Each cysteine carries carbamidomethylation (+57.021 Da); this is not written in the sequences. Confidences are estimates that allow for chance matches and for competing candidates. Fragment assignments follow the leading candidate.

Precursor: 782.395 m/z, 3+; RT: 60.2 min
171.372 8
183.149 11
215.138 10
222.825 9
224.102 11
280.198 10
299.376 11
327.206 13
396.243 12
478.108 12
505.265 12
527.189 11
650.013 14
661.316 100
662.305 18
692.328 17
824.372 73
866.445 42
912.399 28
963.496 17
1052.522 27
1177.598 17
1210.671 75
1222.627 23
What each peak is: 661.316 is y7, 824.372 is y8, 866.445 is b8, 1052.522 is b9, 1222.627 is b11
Putative peptide: QRPGQGLEWIGWIYPGDGSTK - 0.90
Molecular formula: C107H157N29O31
Calculated monoisotopic mass: 2344.1600 Da
Intensity explained: 46%

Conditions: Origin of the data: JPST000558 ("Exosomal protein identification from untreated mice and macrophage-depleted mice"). Material from Mus musculus was analysed. Experimental condition: material: plasma-derived exosomes; treatment: untreated. Proteolysis: trypsin. The spectra were recorded on Q Exactive.